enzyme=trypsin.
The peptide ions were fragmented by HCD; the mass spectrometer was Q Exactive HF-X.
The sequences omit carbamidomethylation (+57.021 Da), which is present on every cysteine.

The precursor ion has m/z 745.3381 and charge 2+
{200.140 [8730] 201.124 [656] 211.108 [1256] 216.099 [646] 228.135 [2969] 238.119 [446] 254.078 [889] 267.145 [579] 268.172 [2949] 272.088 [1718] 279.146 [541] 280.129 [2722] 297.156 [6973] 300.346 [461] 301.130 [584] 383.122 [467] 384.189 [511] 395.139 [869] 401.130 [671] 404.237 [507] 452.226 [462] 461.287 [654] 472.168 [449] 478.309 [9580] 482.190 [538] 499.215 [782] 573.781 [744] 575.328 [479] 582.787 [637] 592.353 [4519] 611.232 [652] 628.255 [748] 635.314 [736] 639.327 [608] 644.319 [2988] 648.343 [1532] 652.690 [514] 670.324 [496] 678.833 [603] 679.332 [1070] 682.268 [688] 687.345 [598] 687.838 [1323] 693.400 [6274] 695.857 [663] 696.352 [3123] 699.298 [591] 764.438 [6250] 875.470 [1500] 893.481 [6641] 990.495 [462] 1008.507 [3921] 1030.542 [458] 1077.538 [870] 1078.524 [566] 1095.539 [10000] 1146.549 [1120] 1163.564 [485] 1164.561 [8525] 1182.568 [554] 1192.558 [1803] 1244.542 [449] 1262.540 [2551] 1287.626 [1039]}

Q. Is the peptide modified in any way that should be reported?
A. Yes. Present: phosphorylation on S3 and a heavy SILAC label on R13.

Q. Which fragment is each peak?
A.
- y_10+, 1095.539
- y_4+, 478.309
- a_2+, 200.140
- y_11-H3PO4+, 1164.561
- b_3-H3PO4+, 297.156
- y_8+, 893.481
- y_6+, 693.400
- y_7+, 764.438
- y_5+, 592.353
- y_9+, 1008.507
- precursor-H3PO4++, 696.352
- b_2+, 228.135
- y_2+, 268.172
- y_11+, 1262.540
- y_8-H2O+, 875.470
- b_2-NH3+, 211.108
- y_10-H2O+, 1077.538
- b_5-H3PO4+, 499.215
- b_6-H3PO4+, 628.255
- int. IS, 201.124
- y_4-NH3+, 461.287
- int. TN, 216.099
- y_11-H3PO4++, 582.787
- y_12-H3PO4++, 639.327
- b_7-H3PO4+, 699.298
- b_4-H3PO4+, 384.189
- y_5-NH3+, 575.328
- y_9-H2O+, 990.495

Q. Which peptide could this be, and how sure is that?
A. NLS(ph)SDEATNPISR(+6)
Conf.: 0.99

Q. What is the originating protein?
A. FMR1-interacting protein NUFIP2 (NUFIP2, Q7Z417), residues 110 to 122.